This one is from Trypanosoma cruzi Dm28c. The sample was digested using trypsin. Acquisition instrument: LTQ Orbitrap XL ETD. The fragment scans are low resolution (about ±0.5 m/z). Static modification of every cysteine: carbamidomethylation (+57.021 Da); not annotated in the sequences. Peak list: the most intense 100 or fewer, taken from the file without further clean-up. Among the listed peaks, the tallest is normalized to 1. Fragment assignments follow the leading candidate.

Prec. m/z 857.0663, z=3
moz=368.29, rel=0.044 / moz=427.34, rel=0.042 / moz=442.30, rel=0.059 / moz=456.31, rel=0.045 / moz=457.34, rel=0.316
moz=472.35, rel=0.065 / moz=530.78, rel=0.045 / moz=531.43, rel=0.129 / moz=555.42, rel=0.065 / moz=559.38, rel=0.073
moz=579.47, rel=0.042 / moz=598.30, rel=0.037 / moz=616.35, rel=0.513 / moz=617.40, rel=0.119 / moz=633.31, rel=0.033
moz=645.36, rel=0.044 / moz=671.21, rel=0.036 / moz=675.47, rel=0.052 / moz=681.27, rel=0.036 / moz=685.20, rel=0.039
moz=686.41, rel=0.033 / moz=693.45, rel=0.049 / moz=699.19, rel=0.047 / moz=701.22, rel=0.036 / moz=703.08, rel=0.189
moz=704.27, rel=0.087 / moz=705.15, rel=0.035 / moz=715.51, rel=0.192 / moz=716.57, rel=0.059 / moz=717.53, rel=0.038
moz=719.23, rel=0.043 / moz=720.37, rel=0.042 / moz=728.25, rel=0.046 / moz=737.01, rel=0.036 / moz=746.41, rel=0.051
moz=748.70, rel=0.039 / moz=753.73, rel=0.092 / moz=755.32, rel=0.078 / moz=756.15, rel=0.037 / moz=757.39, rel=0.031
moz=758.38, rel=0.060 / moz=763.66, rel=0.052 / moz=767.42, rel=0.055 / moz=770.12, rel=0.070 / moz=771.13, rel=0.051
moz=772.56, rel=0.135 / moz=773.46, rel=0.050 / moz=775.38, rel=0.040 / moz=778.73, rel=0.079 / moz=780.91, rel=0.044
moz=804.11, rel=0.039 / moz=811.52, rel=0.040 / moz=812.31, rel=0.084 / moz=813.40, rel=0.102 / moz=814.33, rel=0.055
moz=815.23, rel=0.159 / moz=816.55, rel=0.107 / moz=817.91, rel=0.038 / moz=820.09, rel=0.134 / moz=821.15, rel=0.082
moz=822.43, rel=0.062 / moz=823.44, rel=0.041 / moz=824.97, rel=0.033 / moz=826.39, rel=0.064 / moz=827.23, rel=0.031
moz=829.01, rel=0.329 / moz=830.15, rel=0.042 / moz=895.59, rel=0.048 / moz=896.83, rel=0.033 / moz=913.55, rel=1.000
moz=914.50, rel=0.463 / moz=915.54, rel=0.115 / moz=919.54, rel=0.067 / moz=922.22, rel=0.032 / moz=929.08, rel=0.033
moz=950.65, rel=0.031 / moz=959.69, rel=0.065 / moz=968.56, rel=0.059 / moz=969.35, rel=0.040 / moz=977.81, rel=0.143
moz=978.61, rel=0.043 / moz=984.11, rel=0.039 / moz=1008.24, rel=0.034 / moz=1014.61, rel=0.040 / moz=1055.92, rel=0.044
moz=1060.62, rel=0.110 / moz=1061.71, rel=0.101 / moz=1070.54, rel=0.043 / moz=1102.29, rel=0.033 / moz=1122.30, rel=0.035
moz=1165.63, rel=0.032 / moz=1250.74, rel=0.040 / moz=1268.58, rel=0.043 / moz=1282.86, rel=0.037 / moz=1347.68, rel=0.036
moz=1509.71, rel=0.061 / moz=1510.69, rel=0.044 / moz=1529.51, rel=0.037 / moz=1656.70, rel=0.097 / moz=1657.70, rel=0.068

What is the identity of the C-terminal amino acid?
Arginine [R].

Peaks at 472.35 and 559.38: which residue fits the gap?
That is a gap of 87.03, so it matches serine (S) (residue mass 87.03).

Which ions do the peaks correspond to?
472.35 -> y4 | 559.38 -> y5 | 616.35 -> y6 | 715.51 -> y7 | 816.55 -> y8 | 913.55 -> y9 | 457.34 -> y9²⁺ | 1060.62 -> y10 | 950.65 -> y17²⁺ | 442.30 -> b4 | 555.42 -> b5 | 1014.61 -> b9 | 645.36 -> b11²⁺ | 1509.71 -> b13 | 1656.70 -> b14 | 829.01 -> b14²⁺ | 977.81 -> b17²⁺ | 820.09 -> b14-H2O²⁺ | 617.40 -> y6 13C | 716.57 -> y7 13C | 914.50 -> y9 13C | 1510.69 -> b13 13C | 1657.70 -> b14 13C

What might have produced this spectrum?
LKEAIDSQECDGYFPTVGSPEAR (0.99)